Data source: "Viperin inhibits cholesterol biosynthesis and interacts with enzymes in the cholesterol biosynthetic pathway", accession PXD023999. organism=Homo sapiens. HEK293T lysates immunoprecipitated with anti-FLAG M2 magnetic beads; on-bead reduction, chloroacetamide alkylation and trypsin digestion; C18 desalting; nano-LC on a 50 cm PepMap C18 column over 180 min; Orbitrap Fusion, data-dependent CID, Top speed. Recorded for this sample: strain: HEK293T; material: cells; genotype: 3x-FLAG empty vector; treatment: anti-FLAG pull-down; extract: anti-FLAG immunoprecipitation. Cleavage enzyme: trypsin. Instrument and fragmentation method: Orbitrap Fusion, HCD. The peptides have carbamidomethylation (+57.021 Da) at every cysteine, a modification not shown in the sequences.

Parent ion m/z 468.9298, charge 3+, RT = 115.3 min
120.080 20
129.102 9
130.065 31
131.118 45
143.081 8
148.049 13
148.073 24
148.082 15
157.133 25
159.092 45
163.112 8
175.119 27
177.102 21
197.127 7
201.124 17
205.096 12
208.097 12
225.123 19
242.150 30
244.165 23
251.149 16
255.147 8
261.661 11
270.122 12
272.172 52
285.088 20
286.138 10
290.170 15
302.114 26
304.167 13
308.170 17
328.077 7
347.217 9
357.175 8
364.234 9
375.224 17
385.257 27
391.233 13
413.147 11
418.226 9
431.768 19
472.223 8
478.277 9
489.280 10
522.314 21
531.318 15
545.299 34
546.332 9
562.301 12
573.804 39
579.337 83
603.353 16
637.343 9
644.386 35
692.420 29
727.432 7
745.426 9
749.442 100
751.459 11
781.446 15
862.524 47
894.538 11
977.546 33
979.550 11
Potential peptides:
- LQWDLGLGHLPR (very strong, 99%)
Elemental formula: C65H101N19O16 | Calculated mass: 1403.7674 Da | Bond coverage: 10 of 11 | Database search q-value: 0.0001 | From protein: RRP12-like protein (RRP12, Q5JTH9) | Protein positions: 404-415 | Protein's organism: Homo sapiens | Neutral mass: 1403.768 Da | Order not shown by the fragments: L1-Q2
Marked peaks:
175.119  y1 +R
272.172  y2 +P
385.257  y3 +L
522.314  y4 +H
261.661  y4 2+
579.337  y5 +G
290.170  y5 2+
692.420  y6 +L
749.442  y7 +G
375.224  y7 2+
862.524  y8 +L
431.768  y8 2+
977.546  y9 +D
489.280  y9 2+
242.150  b2 +LQ
255.147  y2-NH3
573.804  y10-NH3 2+
637.343  y11-H2O 2+
225.123  b2-NH3
251.149  internal-HL
286.138  internal-DLG
302.114  internal-WD
308.170  internal-LGH
472.223  internal-WDLG
159.092  W immonium